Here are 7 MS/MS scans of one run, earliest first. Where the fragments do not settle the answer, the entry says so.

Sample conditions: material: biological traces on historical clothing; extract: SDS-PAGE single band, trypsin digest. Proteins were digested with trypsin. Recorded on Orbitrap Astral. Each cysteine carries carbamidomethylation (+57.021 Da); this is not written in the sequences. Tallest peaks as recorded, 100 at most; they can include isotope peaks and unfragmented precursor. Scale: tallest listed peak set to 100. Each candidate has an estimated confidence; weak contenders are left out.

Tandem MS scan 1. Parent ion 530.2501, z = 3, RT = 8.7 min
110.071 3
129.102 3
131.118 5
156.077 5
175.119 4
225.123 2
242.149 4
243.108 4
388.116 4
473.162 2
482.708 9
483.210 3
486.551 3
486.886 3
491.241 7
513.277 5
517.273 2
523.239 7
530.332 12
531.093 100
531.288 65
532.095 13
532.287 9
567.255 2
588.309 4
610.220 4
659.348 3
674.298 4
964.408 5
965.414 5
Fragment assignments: 156.077 -> y(1) +H, 243.108 -> y(2) +S, 473.162 -> y(4) +DD, 610.220 -> y(5) +H, 964.408 -> y(8) +PEK, 482.708 -> y(8)^2, 674.298 -> y(13)^2, 242.149 -> b(2) +IQ, 225.123 -> b(2)-NH3, 110.071 -> imm. H, 483.210 -> y(8)^2+i, 965.414 -> y(8)+i
Peptide candidates:
1. IQAGSPAPEKHDDSH (0.90)
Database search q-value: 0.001

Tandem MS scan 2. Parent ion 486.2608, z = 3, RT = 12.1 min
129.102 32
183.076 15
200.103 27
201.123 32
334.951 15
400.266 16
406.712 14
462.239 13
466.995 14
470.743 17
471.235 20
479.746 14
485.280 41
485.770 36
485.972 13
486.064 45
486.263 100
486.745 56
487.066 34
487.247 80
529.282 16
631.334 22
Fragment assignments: 400.266 -> y(3) +PKR, 631.334 -> y(5) +CA, 479.746 -> y(8)^2 +QQA, 529.282 -> y(9)^2 +V, 200.103 -> b(2) +AQ, 471.235 -> y(8)-NH3^2, 183.076 -> b(2)-NH3, 486.263 -> precursor^3, 201.123 -> int. TV
Peptide candidates:
1. AQTVVQQACAPKR (0.90)
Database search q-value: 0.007

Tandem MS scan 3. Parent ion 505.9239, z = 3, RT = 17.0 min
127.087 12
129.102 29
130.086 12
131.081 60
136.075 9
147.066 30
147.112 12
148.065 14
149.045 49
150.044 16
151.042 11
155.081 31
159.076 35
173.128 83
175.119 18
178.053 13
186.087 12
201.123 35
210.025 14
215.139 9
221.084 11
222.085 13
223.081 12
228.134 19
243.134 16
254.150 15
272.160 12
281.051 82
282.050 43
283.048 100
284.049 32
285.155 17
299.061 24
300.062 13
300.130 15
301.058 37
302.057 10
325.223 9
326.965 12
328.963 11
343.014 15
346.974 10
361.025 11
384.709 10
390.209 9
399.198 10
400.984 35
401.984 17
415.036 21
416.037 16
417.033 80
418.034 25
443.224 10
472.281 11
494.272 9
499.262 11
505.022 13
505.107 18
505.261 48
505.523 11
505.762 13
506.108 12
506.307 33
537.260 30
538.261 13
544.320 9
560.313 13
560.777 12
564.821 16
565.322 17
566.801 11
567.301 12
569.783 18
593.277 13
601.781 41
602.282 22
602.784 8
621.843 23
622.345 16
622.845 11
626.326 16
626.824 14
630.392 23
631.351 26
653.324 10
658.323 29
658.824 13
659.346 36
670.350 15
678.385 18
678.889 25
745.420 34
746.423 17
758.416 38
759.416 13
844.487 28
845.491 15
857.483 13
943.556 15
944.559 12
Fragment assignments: 175.119 -> y(1) +R, 390.209 -> y(3) +TN, 560.313 -> y(5) +GI, 631.351 -> y(6) +A, 384.709 -> y(7)^2 +H, 537.260 -> y(10)^2 +AM[Oxidation]S, 601.781 -> y(11)^2 +E, 658.323 -> y(12)^2 +I, 201.123 -> b(2) +SL, 505.261 -> y(10)-CH4SO^2, 569.783 -> y(11)-CH4SO^2, 626.326 -> y(12)-CH4SO^2, 173.128 -> a(2), 505.762 -> y(10)-CH4SO^2+i, 602.282 -> y(11)^2+i, 602.784 -> y(11)^2+2i, 626.824 -> y(12)-CH4SO^2+i, 658.824 -> y(12)^2+i
Peptide candidates:
1. SLIEAM[Oxidation]SHAGITNR (0.99)
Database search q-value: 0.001
Looks chimeric with: SALNGQVVDGGAGLKK, 3+, precursor 505.28. Ions: 147.112 -> y(1), 159.076 -> b(2), 272.160 -> b(3), 443.224 -> b(5), 630.392 -> y(7), 670.350 -> b(7), 745.420 -> y(8), 844.487 -> y(9), 943.556 -> y(10)

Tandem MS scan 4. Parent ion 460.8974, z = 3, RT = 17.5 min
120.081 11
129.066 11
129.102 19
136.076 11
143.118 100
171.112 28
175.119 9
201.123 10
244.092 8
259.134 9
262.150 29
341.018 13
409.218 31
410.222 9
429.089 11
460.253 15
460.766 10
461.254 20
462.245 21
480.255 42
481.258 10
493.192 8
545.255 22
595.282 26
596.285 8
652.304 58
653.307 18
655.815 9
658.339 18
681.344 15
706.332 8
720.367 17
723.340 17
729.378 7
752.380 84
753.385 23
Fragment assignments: 175.119 -> y(1) +R, 262.150 -> y(2) +S, 409.218 -> y(3) +F, 480.255 -> y(4) +A, 595.282 -> y(5) +D, 652.304 -> y(6) +G, 723.340 -> y(7) +A, 545.255 -> b(5), 658.339 -> b(6) +L, 729.378 -> b(7) +A, 462.245 -> y(4)-H2O, 129.066 -> int. AG, 244.092 -> int. AGD, 120.081 -> imm. F, 410.222 -> y(3)+i, 481.258 -> y(4)+i, 596.285 -> y(5)+i, 653.307 -> y(6)+i
Peptide candidates:
1. AKDTELAGDAFSR (0.99)
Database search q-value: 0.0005

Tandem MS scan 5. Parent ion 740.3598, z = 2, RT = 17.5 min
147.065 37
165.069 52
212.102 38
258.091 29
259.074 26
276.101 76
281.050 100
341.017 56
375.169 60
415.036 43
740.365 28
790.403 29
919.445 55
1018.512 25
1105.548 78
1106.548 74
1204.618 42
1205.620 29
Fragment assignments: 790.403 -> y(7), 919.445 -> y(8) +E, 1018.512 -> y(9) +V, 1105.548 -> y(10) +S, 1204.618 -> y(11) +V, 276.101 -> b(2) +M[Oxidation]Q, 375.169 -> b(3) +V, 212.102 -> b(2)-CH4SO, 258.091 -> b(2)-H2O, 259.074 -> b(2)-NH3, 1106.548 -> y(10)+i, 1205.620 -> y(11)+i
Peptide candidates:
1. M[Oxidation]QVSVENTSALER (0.90)
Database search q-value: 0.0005

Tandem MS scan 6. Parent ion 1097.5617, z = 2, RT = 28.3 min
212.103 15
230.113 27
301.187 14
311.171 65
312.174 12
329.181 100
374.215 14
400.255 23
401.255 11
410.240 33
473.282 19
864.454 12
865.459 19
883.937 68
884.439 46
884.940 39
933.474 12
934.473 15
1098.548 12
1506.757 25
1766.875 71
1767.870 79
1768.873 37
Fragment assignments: 374.215 -> y(4), 473.282 -> y(5) +V, 864.454 -> y(8) +YLD, 1506.757 -> y(14), 1766.875 -> y(16) +PY, 883.937 -> y(16)^2, 933.474 -> y(17)^2 +V, 230.113 -> b(3) +GAT, 329.181 -> b(4) +V, 212.103 -> b(3)-H2O, 311.171 -> b(4)-H2O, 410.240 -> b(5)-H2O, 301.187 -> a(4), 312.174 -> b(4)-H2O+i, 884.439 -> y(16)^2+i, 884.940 -> y(16)^2+2i, 1767.870 -> y(16)+i, 1768.873 -> y(16)+2i
Peptide candidates:
1. GATVVPYGTQNEIYLDVAAGR (0.90)
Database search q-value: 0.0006

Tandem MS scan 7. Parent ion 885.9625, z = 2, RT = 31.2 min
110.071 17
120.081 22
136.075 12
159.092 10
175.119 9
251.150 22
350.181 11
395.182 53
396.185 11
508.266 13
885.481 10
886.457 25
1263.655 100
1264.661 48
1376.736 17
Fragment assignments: 175.119 -> y(1) +R, 1263.655 -> y(11), 1376.736 -> y(12) +L, 395.182 -> b(3) +WAH, 508.266 -> b(4) +L, 251.150 -> int. HL, 110.071 -> imm. H, 136.075 -> imm. Y, 159.092 -> imm. W, 396.185 -> b(3)+i, 1264.661 -> y(11)+i
Peptide candidates:
1. WAHLPYELLETVSGR (0.60)
2. something unlisted (0.40)